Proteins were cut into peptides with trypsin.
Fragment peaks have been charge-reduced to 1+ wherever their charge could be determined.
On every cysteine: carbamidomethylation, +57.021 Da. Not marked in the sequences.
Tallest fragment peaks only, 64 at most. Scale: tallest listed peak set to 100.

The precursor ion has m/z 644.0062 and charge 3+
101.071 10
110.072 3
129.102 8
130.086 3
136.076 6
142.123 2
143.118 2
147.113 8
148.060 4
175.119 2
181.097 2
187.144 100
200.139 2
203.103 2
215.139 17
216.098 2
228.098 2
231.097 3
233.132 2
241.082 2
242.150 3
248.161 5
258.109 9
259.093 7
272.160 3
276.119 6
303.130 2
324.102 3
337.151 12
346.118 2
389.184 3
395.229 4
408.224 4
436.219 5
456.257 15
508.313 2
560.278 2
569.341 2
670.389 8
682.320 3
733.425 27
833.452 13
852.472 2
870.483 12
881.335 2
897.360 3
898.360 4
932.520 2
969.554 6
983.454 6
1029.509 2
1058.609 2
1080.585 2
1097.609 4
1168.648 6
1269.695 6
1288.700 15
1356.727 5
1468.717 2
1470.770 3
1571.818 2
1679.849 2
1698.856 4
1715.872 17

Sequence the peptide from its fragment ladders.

With a charge of 3+, the precursor at m/z 644.0062 amounts to 1928.997 Da as a neutral molecule.

y ladder from the C-terminus, baseline water + proton = 19.018:
y1 147.113: +128.095 = K
y2 248.161: +101.048 = T
y3 395.229: +147.068 = F
y4 508.313: +113.084 = L/I
y6 733.425: +225.112 = a gap consistent with P + Q
y7 870.483: +137.058 = H
y8 969.554: +99.071 = V
y9 1097.609: +128.055 = Q
y10 1168.648: +71.039 = A
y11 1269.695: +101.047 = T
y12 1356.727: +87.032 = S
y13 1470.770: +114.043 = N
y14 1571.818: +101.048 = T
y16 1715.872: +144.054 = a gap consistent with G + S
Taking the last y ion from MH+ leaves 214.13 = a gap consistent with L/I + T

b-ion series, N-terminus onward, starting at 1.007 (a proton):
b2 215.139: +214.132 = a gap consistent with L/I + T
b3 272.160: +57.021 = G

From b 272.160, y 1571.818 and the neutral mass: 87.03 = S

Partial sequence: (214.132 Da)GSTNSTAQVH(225.112 Da)LFTK. L = Leu or Ile.

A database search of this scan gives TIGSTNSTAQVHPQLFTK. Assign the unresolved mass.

TI weighs 214.132, for the gap of 214.132.
PQ weighs 225.111, for the gap of 225.112.
Peptide mass: 1928.996 Da (calculated).

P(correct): 99%
Fragment annotation: 101.07 (imm. Q) | 110.07 (imm. H) | 129.10 (y1-18) | 130.09 (y1-17) | 147.11 (y1) | 187.14 (a2) | 215.14 (b2) | 216.10 (TN internal) | 242.15 (QL internal) | 248.16 (y2) | 272.16 (b3) | 303.13 (STN internal) | 395.23 (y3) | 508.31 (y4) | 733.43 (y6) | 852.47 (y7-18) | 870.48 (y7) | 969.55 (y8) | 1080.59 (y9-17) | 1097.61 (y9) | 1168.65 (y10) | 1269.70 (y11) | 1356.73 (y12) | 1470.77 (y13) | 1571.82 (y14) | 1698.86 (y16-17) | 1715.87 (y16)